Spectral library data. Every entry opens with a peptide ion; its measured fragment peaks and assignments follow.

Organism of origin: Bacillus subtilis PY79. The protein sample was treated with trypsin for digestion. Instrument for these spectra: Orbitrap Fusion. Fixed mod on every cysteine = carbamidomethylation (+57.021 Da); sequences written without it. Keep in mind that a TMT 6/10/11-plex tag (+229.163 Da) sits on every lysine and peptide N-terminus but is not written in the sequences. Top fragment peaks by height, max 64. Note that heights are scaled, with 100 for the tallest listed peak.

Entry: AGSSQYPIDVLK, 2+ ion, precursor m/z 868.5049
[110.071,2]
[120.081,1]
[136.076,4] imm. Y
[175.120,1]
[176.160,4]
[178.236,3]
[183.150,1]
[188.160,4]
[230.171,30] tag ion
[248.181,6]
[259.267,100]
[273.213,5] a1
[301.208,6] b1
[326.172,7] internal-PID
[330.235,1] a2
[358.230,3] b2
[376.277,16] y1
[397.247,2]
[417.268,2] a3
[425.242,3] internal-PIDV
[435.294,1]
[445.263,6] b3
[473.329,1]
[489.235,1] internal-YPID
[489.362,7] y2
[504.301,3] a4
[514.283,1] b4-H2O
[532.296,7] b4
[549.323,6]
[588.432,8] y3
[614.348,1]
[632.360,11] a5
[642.346,2] b5-H2O
[660.355,20] b5
[703.459,5] y4
[710.410,1]
[756.475,2]
[795.426,9] a6
[823.420,14] b6
[913.598,10] y6
[921.477,1]
[1077.662,1]
[1148.589,8] b9
[1248.653,1]
[1361.745,1]
[1511.992,2]
[1578.899,1]
[1579.877,2]
P(correct): 99%

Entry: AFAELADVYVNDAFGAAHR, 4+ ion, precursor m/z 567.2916
[102.055,3] imm. E
[110.072,5] imm. H
[120.081,5] imm. F
[136.076,29] imm. Y
[175.120,8] y1
[187.108,8] internal-DV-CO
[215.103,4] internal-DV
[230.078,4] internal-ND
[230.171,6] tag ion
[235.145,17] internal-VY-CO
[248.182,8]
[259.267,14]
[263.140,6] internal-VY
[286.141,5] internal-ADV
[295.153,2] y2-NH3
[300.157,3] internal-LAD
[301.116,4] internal-NDA
[301.209,7] b1
[312.179,4] y2
[329.147,3] internal-VND
[376.277,7]
[378.168,4] internal-DVY
[383.217,5] y3
[420.283,2] a2
[448.278,16] b2
[454.255,3] y4
[488.258,4]
[489.362,3]
[491.320,5] a3
[511.276,24] y5
[519.315,27] b3
[546.384,13]
[601.342,3]
[620.366,15] a4
[645.453,3]
[647.356,3]
[648.358,100] b4
[658.345,26] y6
[670.363,3]
[688.375,3]
[729.382,26] y7
[733.448,3] a5
[761.443,26] b5
[771.413,9]
[789.422,6]
[798.366,3]
[832.480,4] b6
[844.410,16] y8
[870.481,4]
[888.492,7]
[927.410,4]
[941.427,7] y9-NH3
[947.507,27] b7
[958.453,52] y9
[1031.656,3]
[1040.497,3] y10-NH3
[1046.577,2] b8
[1057.521,22] y10
[1074.697,5]
[1102.696,12]
[1133.703,2]
[1211.756,6]
[1220.585,11] y11
[1294.640,3]
P(correct): 99%

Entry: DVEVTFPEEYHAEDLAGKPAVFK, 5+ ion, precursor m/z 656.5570
[110.071,18] imm. H
[120.081,67] imm. F
[136.076,3] imm. Y
[169.097,3] internal-PA
[199.108,10] internal-PE-CO
[203.119,4]
[209.104,5] internal-HA
[221.129,7]
[227.103,15] internal-PE
[230.170,38] tag ion
[259.267,81]
[301.130,7] internal-YH
[314.641,3]
[328.638,4]
[345.198,19] b1
[356.146,22] internal-PEE
[376.277,19] y1
[378.211,4]
[387.216,3]
[415.288,5] internal-GK
[416.272,10] a2
[430.172,4] internal-EYH
[444.267,25] b2
[453.174,5] internal-HAED
[486.325,4] internal-AGK
[491.215,5]
[519.210,8] internal-PEEY
[523.346,24] y2
[545.315,16] a3
[572.307,3]
[573.310,100] b3
[622.414,13] y3
[628.274,12]
[644.383,11] a4
[672.378,39] b4
[693.452,7] y4
[694.957,15] y9^2
[714.437,4]
[727.304,4] internal-PEEYHA
[729.401,10]
[745.432,4] a5
[755.416,53] b5-H2O
[773.426,36] b5
[790.505,55] y5
[815.485,4]
[843.484,7]
[914.517,8]
[920.495,4] b6
[971.376,18]
[1046.659,7]
[1117.693,4]
[1147.765,4] y6
[1204.794,30] y7
[1231.779,6]
[1275.823,25] y8
[1474.859,3]
[1503.934,16] y10
[1546.881,3]
[1632.978,29] y11
[1704.014,46] y12
[1841.071,14] y13
[1903.030,6]
[2004.134,5] y14
[2056.062,6]
P(correct): 99%

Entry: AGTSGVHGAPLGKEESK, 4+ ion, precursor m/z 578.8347
[110.072,60] imm. H
[176.160,5]
[183.150,2]
[188.160,3]
[195.088,11] internal-HG
[223.083,3]
[230.171,27] tag ion
[248.115,6]
[248.182,6]
[255.648,3]
[259.268,96]
[266.126,5] internal-HGA
[301.208,3] b1
[317.259,3]
[376.277,7] y1
[446.281,3] y2-NH3
[459.278,5] b3
[463.310,13] y2
[546.317,8]
[575.337,8] a5
[585.322,6] b5-H2O
[592.353,9] y3
[603.332,62] b5
[674.407,56] a6
[702.401,78] b6
[721.396,7] y4
[779.432,3]
[795.471,3]
[811.464,6] a7
[821.449,3] b7-H2O
[839.460,30] b7
[868.486,3] a8
[878.471,4] b8-H2O
[883.515,4] internal-PLGKEE
[896.483,45] b8
[933.506,6]
[934.509,16]
[939.526,5] a9
[955.575,4]
[967.518,11] b9
[977.549,5]
[978.549,10]
[981.553,3]
[999.602,7]
[1090.634,24]
[1092.639,55]
[1113.705,12]
[1116.640,5]
[1135.676,26] y6
[1139.685,8]
[1156.638,13]
[1170.667,5]
[1187.683,37]
[1219.716,4]
[1248.764,15] y7
[1259.722,6]
[1315.742,18]
[1327.804,4] y8-H2O
[1345.810,100] y8
[1416.851,23] y9
[1453.793,4]
[1473.873,60] y10
[1610.930,13] y11
[2154.197,9]
P(correct): 99%